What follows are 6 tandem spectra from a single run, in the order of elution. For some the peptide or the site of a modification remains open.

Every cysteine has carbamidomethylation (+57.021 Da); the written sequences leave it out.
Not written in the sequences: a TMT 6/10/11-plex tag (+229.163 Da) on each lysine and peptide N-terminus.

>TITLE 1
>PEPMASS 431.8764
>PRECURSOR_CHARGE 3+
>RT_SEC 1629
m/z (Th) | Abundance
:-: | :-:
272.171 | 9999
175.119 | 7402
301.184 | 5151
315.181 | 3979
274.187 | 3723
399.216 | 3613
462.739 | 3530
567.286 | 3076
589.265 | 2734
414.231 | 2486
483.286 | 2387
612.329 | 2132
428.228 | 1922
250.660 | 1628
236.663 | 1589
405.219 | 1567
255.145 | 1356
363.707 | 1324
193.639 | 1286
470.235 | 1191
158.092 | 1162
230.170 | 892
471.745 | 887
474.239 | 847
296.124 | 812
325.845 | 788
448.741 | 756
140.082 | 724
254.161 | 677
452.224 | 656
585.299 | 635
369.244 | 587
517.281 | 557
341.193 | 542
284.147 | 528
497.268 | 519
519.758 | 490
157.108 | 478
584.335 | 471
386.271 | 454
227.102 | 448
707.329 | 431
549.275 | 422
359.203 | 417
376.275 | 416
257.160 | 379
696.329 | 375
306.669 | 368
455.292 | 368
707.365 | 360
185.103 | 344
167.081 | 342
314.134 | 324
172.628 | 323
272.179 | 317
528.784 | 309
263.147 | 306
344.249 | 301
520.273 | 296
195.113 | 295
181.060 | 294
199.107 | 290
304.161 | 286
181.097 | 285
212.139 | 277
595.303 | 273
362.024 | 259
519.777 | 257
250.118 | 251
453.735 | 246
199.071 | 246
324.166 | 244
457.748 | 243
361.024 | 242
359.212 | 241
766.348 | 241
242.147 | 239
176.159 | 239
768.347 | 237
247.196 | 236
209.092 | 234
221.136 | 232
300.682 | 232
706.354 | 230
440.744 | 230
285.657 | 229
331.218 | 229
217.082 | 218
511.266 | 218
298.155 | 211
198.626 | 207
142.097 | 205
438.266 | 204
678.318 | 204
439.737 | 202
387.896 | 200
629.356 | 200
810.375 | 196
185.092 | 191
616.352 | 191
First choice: RNEPES[Phospho]PR (99%)
Peak assignments:
y2+ 272.171
y1+ 175.119
b3++ 315.181
precursor-H3PO4+++ 399.216
b6-H3PO4++ 462.739
y5-H3PO4+ 567.286
b2-NH3+ 483.286
b3-NH3+ 612.329
b5++ 428.228
b2++ 250.660
y2-NH3+ 255.145
b4++ 363.707
b1++ 193.639
y4-H3PO4+ 470.235
y1-NH3+ 158.092
cleaved tag 230.170
y2-H2O+ 254.161
y3-H3PO4+ 341.193
y5-H3PO4++ 284.147
y1-H2O+ 157.108
b1+ 386.271
internal EP 227.102
y6-H3PO4+ 696.329
b3-NH3++ 306.669
internal EP-CO 199.107
b2-NH3++ 242.147
internal EP-H2O 209.092
b7-H3PO4++ 511.266
b3+ 629.356
y7-H3PO4+ 810.375

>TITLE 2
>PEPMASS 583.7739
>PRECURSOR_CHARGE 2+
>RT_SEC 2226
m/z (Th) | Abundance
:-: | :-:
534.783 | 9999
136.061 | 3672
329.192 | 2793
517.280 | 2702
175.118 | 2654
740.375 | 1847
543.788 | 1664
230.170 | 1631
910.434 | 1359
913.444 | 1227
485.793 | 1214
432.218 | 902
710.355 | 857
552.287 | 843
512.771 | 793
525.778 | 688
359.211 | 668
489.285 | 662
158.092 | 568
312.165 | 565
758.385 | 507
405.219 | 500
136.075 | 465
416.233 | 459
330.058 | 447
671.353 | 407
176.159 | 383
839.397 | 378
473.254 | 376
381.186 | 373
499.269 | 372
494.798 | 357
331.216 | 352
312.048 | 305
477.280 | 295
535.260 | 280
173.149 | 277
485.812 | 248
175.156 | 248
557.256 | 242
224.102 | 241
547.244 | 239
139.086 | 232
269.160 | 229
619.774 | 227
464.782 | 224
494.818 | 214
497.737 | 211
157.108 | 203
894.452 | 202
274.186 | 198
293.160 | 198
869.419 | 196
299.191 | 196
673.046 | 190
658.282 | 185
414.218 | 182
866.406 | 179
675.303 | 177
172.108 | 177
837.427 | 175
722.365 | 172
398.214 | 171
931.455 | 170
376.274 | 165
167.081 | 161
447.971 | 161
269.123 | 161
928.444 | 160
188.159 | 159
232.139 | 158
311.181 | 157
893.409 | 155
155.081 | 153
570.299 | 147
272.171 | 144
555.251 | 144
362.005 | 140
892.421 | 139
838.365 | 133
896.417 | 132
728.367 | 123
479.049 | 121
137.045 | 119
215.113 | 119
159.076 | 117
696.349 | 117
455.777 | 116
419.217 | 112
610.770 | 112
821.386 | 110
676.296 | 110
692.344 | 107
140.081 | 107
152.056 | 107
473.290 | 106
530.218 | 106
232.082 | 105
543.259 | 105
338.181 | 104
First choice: EGTPGS[Phospho]PGR (99%)
Peak assignments:
precursor-H3PO4++ 534.783
y3+ 329.192
b3+ 517.280
y1+ 175.118
b6-H3PO4+ 740.375
cleaved tag 230.170
y8-H3PO4+ 710.355
y6-H3PO4+ 552.287
b1+ 359.211
a3+ 489.285
y1-NH3+ 158.092
y3-NH3+ 312.165
b2+ 416.233
b5+ 671.353
b3-H2O+ 499.269
a1+ 331.216
y1-H2O+ 157.108
b8-H3PO4+ 894.452
b7-H3PO4+ 837.427
y4-H3PO4+ 398.214
y2+ 232.139
y3-H2O+ 311.181
internal PG 155.081
y2-NH3+ 215.113
internal GT 159.076

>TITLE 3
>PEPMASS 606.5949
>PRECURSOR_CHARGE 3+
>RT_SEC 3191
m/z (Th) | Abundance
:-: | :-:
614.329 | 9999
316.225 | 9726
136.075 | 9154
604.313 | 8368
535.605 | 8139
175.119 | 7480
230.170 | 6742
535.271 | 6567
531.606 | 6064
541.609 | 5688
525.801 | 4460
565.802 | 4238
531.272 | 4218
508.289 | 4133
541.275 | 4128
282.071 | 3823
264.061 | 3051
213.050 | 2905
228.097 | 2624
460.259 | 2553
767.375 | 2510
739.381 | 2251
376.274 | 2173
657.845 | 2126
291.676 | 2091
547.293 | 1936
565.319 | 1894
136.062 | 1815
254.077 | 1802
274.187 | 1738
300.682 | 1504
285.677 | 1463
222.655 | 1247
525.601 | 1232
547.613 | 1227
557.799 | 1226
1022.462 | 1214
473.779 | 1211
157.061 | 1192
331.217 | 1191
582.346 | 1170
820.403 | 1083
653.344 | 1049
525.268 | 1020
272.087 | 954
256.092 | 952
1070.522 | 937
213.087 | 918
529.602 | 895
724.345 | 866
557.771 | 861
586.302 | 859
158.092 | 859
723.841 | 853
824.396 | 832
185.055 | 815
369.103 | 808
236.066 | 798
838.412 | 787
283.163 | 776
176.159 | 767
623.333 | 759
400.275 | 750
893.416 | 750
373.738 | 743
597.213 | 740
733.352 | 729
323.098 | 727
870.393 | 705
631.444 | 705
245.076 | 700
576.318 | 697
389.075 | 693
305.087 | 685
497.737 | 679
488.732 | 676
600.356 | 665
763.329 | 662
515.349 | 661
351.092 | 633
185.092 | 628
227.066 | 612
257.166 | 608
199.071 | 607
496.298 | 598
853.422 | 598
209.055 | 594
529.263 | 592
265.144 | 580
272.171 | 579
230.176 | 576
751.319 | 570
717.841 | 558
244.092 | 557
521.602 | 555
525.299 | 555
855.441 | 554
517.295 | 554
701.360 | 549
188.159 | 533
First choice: TESGYGS[Phospho]ESS[Phospho]LRR (80%); alternatively TESGYGS[Phospho]ES[Phospho]SLRR (15%)
Peak assignments (best match):
imm Y 136.075
b4+ 604.313
y1+ 175.119
cleaved tag 230.170
b2+ 460.259
b5+ 767.375
a5+ 739.381
b3+ 547.293
y5-H3PO4++ 300.682
y3++ 222.655
b8-H3PO4+ 1022.462
b1+ 331.217
b4-H2O+ 586.302
y1-NH3+ 158.092
b6+ 824.396
b7-H3PO4+ 893.416
a4+ 576.318
y5-H3PO4+ 600.356
y4-H3PO4++ 257.166

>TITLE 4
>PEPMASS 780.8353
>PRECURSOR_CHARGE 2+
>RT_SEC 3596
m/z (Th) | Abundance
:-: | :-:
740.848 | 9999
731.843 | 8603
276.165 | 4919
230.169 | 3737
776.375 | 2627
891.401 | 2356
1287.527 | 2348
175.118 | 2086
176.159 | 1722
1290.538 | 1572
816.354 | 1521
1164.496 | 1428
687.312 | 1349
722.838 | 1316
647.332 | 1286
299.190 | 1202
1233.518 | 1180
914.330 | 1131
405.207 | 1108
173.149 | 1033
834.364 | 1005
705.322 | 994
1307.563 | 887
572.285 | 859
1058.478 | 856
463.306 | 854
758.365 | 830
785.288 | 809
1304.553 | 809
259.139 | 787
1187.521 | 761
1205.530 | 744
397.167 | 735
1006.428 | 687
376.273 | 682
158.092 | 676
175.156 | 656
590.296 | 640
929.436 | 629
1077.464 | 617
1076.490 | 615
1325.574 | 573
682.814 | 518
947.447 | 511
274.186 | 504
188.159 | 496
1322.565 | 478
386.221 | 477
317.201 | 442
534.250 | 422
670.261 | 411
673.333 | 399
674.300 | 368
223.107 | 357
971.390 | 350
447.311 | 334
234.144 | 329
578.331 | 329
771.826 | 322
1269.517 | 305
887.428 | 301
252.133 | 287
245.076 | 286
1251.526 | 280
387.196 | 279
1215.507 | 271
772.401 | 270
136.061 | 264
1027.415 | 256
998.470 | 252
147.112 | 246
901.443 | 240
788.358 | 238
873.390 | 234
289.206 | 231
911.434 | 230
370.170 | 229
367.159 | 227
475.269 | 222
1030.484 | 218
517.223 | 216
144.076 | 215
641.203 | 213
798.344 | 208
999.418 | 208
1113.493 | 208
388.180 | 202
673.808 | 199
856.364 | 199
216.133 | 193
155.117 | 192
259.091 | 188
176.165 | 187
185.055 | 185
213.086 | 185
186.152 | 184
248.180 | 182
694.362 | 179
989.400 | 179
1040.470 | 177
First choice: S[Phospho]SADDEIEETR (98%)
Peak assignments:
precursor-H3PO4++ 731.843
y2+ 276.165
cleaved tag 230.169
y6+ 776.375
y7+ 891.401
y1+ 175.118
b6-H3PO4+ 816.354
y10+ 1164.496
b5-H3PO4+ 687.312
y5+ 647.332
b6+ 914.330
y3+ 405.207
b4-H3PO4+ 572.285
b8-H3PO4+ 1058.478
y6-H2O+ 758.365
b5+ 785.288
y2-NH3+ 259.139
b9-H3PO4+ 1187.521
b1+ 397.167
y8+ 1006.428
y1-NH3+ 158.092
b7-H3PO4+ 929.436
y9+ 1077.464
b2-H3PO4+ 386.221
y4+ 534.250
b4+ 670.261
precursor-H2O++ 771.826
internal DE 245.076
y3-H2O+ 387.196
b7+ 1027.415
y7-H2O+ 873.390
y4-NH3+ 517.223
a7+ 999.418
y3-NH3+ 388.180
internal EE 259.091
y8-NH3+ 989.400

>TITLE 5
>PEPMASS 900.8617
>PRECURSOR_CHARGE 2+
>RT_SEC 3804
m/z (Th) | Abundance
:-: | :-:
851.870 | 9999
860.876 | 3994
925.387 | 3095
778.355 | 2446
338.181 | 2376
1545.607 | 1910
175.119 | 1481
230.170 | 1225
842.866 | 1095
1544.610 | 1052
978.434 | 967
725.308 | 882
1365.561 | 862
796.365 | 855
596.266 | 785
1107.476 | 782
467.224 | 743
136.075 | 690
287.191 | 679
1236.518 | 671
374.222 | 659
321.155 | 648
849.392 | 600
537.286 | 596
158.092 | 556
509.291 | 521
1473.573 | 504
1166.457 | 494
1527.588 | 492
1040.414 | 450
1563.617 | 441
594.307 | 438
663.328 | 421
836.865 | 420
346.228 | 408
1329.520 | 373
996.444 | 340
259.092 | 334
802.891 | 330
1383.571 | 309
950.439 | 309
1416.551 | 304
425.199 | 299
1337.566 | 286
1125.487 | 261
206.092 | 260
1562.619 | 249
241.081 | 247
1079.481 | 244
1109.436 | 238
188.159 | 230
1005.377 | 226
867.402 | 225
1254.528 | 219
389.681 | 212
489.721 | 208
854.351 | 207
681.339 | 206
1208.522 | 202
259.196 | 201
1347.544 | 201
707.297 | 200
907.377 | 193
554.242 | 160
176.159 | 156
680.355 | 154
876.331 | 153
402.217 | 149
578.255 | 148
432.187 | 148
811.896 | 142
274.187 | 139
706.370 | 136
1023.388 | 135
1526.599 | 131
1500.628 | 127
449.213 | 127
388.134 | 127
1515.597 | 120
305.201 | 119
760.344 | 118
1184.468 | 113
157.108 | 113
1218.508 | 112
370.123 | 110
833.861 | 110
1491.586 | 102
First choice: GSYGS[Phospho]DAEEEEYR (99%)
Peak assignments:
precursor-H3PO4++ 851.870
y7+ 925.387
b6-H3PO4+ 778.355
y2+ 338.181
y1+ 175.119
cleaved tag 230.170
b8-H3PO4+ 978.434
y5+ 725.308
b11-H3PO4+ 1365.561
y4+ 596.266
b9-H3PO4+ 1107.476
y3+ 467.224
imm Y 136.075
b1+ 287.191
b10-H3PO4+ 1236.518
b2+ 374.222
y2-NH3+ 321.155
b7-H3PO4+ 849.392
b3+ 537.286
y1-NH3+ 158.092
a3+ 509.291
y10-H3PO4+ 1166.457
y8+ 1040.414
b4+ 594.307
b5-H3PO4+ 663.328
a2+ 346.228
y11-H3PO4+ 1329.520
internal EE 259.092
y12-H3PO4+ 1416.551
internal EE-H2O 241.081
y9-H3PO4+ 1109.436
y6+ 854.351
a1+ 259.196
y5-H2O+ 707.297
y7-H2O+ 907.377
b6+ 876.331
y4-H2O+ 578.255
y8-NH3+ 1023.388
y3-H2O+ 449.213
internal EEE 388.134
y1-H2O+ 157.108
internal EEE-H2O 370.123

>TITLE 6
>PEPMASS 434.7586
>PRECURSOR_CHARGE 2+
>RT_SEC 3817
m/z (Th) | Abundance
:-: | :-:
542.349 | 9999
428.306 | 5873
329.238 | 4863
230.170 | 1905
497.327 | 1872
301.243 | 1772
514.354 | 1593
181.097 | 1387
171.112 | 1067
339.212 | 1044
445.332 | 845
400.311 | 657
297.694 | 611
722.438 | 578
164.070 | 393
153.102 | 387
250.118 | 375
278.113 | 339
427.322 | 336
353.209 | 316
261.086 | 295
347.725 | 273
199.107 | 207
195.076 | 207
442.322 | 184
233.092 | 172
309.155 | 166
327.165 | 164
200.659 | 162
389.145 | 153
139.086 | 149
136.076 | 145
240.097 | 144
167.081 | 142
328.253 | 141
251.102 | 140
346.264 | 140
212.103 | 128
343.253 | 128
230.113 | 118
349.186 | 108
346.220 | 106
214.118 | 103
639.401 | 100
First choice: LGAAPNP (75%)
Peak assignments:
b4+ 542.349
cleaved tag 230.170
a4+ 514.354
y3-H2O+ 309.155
y3+ 327.165
y2-H2O+ 212.103
b1+ 343.253
y2+ 230.113
b5+ 639.401

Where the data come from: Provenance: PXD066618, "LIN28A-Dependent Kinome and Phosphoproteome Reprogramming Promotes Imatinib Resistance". Sample: Homo sapiens. The study compares the proteome and phosphoproteome of the K562 chronic myeloid leukemia cell line with an imatinib-resistant derivative (ImR), cultured with or without imatinib, to find mediators of tyrosine kinase inhibitor resistance. Further TMT plexes compare ImR cells with LIN28A shRNA knockdown against scrambled control, and K562 cells overexpressing LIN28A against empty vector. Each run is a high-pH fraction of one multiplexed TMT-11plex pool, so conditions are mixed within each run. Sample details: material: cells; medium: IMDM with GlutaMAX and 10% fetal bovine serum; extract: pSer/pThr phosphopeptides (Ti4+-IMAC). Peptides were generated by digestion with trypsin. Note that the data were acquired on Q Exactive Plus with HCD fragmentation.